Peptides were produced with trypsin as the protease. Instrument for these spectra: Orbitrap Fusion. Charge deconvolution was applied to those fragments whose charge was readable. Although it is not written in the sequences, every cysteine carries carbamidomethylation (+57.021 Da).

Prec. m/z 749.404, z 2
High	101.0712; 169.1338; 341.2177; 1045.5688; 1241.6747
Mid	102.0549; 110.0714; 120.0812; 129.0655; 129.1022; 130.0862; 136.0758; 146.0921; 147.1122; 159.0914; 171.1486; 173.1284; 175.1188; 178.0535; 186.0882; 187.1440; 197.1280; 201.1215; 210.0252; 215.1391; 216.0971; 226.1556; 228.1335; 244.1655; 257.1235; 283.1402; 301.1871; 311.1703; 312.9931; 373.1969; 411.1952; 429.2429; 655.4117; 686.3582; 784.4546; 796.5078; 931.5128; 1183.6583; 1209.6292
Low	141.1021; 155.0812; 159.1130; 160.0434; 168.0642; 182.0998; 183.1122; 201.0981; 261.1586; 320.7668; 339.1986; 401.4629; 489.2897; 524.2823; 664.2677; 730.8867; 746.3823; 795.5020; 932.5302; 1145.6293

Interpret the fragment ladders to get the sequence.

Taking the precursor at m/z 749.404 with its charge of 2+, we get a neutral mass of 1496.793 Da.

Here is the y series, read from the C-terminus and starting from water plus a proton (19.018):
y1 147.1122: +128.0944 = K
y2 244.1655: +97.0533 = P
y3 301.1871: +57.0216 = G
y4 429.2429: +128.0558 = Q
y6 655.4117: +226.1688 = a gap consistent with L/I + L/I
y7 784.4546: +129.0429 = E
y8 931.5128: +147.0582 = F
y9 1045.5688: +114.0560 = N
y11 1241.6747: +196.1059 = a gap, perhaps P + V
Between the last y ion and the whole peptide (MH+): 256.13 = a gap consistent with Q + Q

Take a proton (1.007) as the start and read the b series from the N-terminus:
b(n) 129.0655: +128.0582 = a gap, perhaps Q, or A + G
b(n) 257.1235: +128.0580 = Q

So far the sequence reads <gap 128.0582>Q<gap 196.1059>NFE<gap 226.1688>QGPK, with masses in place of the unread parts.

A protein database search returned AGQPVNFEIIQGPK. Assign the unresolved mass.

128.0582 = AG (calculated 128.059)
196.1059 = PV (calculated 196.121)
226.1688 = II (calculated 226.168)
Whole peptide: calculated 1496.799 Da, measured 1496.793.

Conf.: 0.99
Assigned peaks: 101.0712 a2; 102.0549 immonium E; 120.0812 immonium F; 129.0655 b2; 129.1022 y1-H2O; 130.0862 y1-NH3; 147.1122 y1; 226.1556 y2-H2O; 244.1655 y2; 257.1235 b3; 283.1402 internal GQP; 301.1871 y3; 311.1703 internal PVN; 429.2429 y4; 655.4117 y6; 784.4546 y7; 931.5128 y8; 1045.5688 y9; 1241.6747 y11